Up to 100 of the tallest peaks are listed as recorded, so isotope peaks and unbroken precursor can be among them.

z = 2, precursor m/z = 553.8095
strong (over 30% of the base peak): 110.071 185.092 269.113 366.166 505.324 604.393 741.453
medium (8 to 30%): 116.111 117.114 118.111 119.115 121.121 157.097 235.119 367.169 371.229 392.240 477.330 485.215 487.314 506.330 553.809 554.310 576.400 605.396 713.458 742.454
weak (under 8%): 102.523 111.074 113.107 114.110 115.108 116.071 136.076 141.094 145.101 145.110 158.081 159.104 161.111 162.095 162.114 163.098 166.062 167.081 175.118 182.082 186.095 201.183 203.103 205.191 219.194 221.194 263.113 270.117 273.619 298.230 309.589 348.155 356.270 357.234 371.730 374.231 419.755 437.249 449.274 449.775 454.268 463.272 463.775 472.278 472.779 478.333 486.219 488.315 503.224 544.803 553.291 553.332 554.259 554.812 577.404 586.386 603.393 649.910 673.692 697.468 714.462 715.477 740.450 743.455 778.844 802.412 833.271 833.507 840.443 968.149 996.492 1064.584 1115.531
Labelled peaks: y1 (182.082) | y2 (269.113) | y3 (366.166) | y4 (503.224) | b1 (392.240) | b2 (505.324) | b3 (604.393) | b4 (741.453) | b4++ (371.229) | b5++ (419.755) | b6++ (463.272) | y3-H2O (348.155) | y4-H2O (485.215) | b2-H2O (487.314) | b3-H2O (586.386) | b6-H2O++ (454.268) | a2 (477.330) | a3 (576.400) | a4 (713.458) | parent-H2O++ (544.803) | parent++ (553.809) | int PS-CO (157.097) | int PS-H2O (167.081) | int PS (185.092) | int HP (235.119) | imm H (110.071) | imm Y (136.076) | reporter (113.107) | reporter (114.110) | reporter (115.108) | reporter (116.111) | reporter (117.114) | reporter (118.111) | reporter (119.115) | reporter (121.121) | imm H isotope (111.074) | int PS isotope (186.095) | y2 isotope (270.117) | y3 isotope (367.169) | b4++ isotope (371.730) | b6++ isotope (463.775) | a2 isotope (478.333) | y4-H2O isotope (486.219) | b2-H2O isotope (488.315) | b2 isotope (506.330) | parent++ isotope (554.310) | parent++ 2nd isotope (554.812) | a3 isotope (577.404) | b3 isotope (605.396) | a4 isotope (714.462) | a4 2nd isotope (715.477) | b4 isotope (742.454) | b4 2nd isotope (743.455)
Potential peptides:
1. (itraq8)-SIVHPSY, probability 0.98
Mods: an iTRAQ 8-plex tag on the N-terminus | Elemental formula: C44[13C]7H79N12[15N]O14 | Mass error: -2.7 ppm | Backbone bonds with an ion: 6 of 6 | Measured neutral mass: 1105.604 Da

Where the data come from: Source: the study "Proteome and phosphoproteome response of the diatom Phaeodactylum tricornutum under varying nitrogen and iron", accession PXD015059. This sample is of Phaeodactylum tricornutum origin. Sample conditions: material: cells; fraction: fraction 4. The data come from LTQ Orbitrap Velos.